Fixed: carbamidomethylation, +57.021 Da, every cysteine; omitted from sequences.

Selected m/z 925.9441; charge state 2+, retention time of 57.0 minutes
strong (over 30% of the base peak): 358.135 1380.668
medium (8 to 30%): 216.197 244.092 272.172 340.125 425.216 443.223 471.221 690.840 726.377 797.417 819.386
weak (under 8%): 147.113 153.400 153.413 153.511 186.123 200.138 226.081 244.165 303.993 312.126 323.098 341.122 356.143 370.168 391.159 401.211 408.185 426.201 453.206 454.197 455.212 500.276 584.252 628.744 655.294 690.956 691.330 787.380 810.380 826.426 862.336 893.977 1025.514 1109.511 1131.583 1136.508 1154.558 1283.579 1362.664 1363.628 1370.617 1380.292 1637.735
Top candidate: ENNIPEEVEAPEVEPR
How sure: secure
Mods: none | Chemical formula: C78H123N21O31 | Calculated monoisotopic mass: 1849.8694 Da | Precursor mass error: +2.3 ppm | Share of listed intensity explained: 68% | Bonds covered: 10 of 15 | Observed mass: 1849.874 Da
Interpreted peaks:
m/z 272.172: y2
m/z 401.211: y3
m/z 500.276: y4
m/z 726.377: y6
m/z 797.417: y7
m/z 1025.514: y9
m/z 1154.558: y10
m/z 1380.668: y12
m/z 690.840: y12^2+
m/z 244.092: b2
m/z 358.135: b3
m/z 471.221: b4
m/z 455.212: y8-NH3^2+
m/z 1362.664: y12-H2O
m/z 1363.628: y12-NH3
m/z 226.081: b2-H2O
m/z 340.125: b3-H2O
m/z 453.206: b4-H2O
m/z 454.197: b4-NH3
m/z 443.223: a4
m/z 356.143: int. PEE
m/z 584.252: int. PEEVE
m/z 655.294: int. PEEVEA

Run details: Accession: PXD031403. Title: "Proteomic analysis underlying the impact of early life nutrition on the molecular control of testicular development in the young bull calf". Organism(s): Bos taurus. Recorded for this sample: material: testes parenchyma. enzyme=trypsin. Acquired on Q Exactive with HCD.